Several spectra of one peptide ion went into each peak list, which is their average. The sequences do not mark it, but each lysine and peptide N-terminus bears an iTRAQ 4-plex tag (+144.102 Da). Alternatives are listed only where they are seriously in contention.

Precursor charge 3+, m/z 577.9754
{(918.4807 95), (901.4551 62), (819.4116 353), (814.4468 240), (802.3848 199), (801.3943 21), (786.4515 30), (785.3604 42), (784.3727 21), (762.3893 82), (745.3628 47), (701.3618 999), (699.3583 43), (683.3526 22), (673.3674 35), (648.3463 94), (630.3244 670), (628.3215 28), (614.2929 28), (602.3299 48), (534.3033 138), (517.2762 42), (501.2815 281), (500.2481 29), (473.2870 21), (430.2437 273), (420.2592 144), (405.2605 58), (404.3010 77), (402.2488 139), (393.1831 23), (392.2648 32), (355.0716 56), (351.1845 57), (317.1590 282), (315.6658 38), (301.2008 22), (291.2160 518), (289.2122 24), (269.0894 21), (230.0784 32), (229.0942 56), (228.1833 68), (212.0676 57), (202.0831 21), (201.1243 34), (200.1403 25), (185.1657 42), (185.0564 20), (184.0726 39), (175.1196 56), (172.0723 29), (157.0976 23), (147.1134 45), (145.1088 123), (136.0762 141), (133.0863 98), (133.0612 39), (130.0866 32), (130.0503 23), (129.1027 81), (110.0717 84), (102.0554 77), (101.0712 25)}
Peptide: GDIAEALVGNNNEK
Certainty: 99%
Calculated mass: 1730.9043 Da | Explained intensity: 78% | Order taken from the database: G1-D2
Assignments:
ion	m/z
immonium E	102.0554
internal-VG-CO	129.1027
tag ion	145.1088
internal-VG	157.0976
internal-GN	172.0723
internal-NN	229.0942
y1+	291.2160
b2+	317.1590
a3+	402.2488
y2+	420.2592
b3+	430.2437
a4+	473.2870
b4+	501.2815
y3-NH3+	517.2762
y3+	534.3033
a5+	602.3299
b5+	630.3244
y4+	648.3463
a6+	673.3674
b6-H2O+	683.3526
b6+	701.3618
y5-NH3+	745.3628
y5+	762.3893
a7+	786.4515
y6-H2O+	801.3943
y6-NH3+	802.3848
b7+	814.4468
y6+	819.4116
y7-NH3+	901.4551
y7+	918.4807

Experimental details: Biological source: Plasmodium falciparum. Fragmentation by HCD.